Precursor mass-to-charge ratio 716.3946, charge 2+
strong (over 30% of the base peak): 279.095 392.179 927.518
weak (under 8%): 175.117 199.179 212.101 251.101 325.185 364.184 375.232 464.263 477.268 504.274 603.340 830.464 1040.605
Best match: YDLIPNLVETVR
Estimated confidence: secure
Elemental formula: C65H106N16O20 | Calculated mass: 1430.7769 Da | Matched intensity: 96% | Bond coverage: 8 of 11 | Residues whose order the peaks leave open: Y1-D2, N6-L7, T10-V11
Peak assignments: 175.12 is y1+; 212.10 is int. PN; 251.10 is a2+; 279.10 is b2+; 325.19 is int. IPN; 364.18 is a3+; 375.23 is y3+; 392.18 is b3+; 464.26 is y8++; 504.27 is y4+; 603.34 is y5+; 830.46 is y7+; 927.52 is y8+; 1040.61 is y9+

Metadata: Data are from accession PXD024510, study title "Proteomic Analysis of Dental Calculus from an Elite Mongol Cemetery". The sample: organism: Homo sapiens; material: dental calculus (archaeological); extract: SP3 protein extraction, trypsin digest. The proteins were cleaved with trypsin. The peptides were measured on Q Exactive.